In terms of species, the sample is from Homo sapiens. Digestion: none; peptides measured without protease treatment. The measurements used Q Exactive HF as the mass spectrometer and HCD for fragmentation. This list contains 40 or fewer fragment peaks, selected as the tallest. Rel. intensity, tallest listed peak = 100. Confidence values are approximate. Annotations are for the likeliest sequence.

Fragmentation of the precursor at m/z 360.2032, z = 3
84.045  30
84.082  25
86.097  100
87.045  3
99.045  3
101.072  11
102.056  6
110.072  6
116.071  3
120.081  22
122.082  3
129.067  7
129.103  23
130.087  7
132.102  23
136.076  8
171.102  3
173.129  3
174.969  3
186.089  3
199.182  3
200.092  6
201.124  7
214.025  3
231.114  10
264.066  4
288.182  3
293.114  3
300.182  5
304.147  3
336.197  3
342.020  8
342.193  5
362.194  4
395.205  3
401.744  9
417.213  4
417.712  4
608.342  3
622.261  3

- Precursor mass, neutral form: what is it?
  Using (m/z − 1.00728) × 3, the mass is 1077.588 Da.

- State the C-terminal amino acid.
  L/I, that is, leucine or isoleucine.

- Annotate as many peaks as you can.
  132.102 y(1) +L | 395.205 b(3) +KEH | 304.147 b(5) 2+ +PD | 417.712 b(7) 2+ +VQ | 84.045 imm E-H2O | 84.082 imm K-NH3 | 86.097 imm L/I | 101.072 imm Q | 102.056 imm E | 110.072 imm H

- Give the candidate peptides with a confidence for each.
  KEHPDVQLL
How sure: firm, 98%
Also possible: none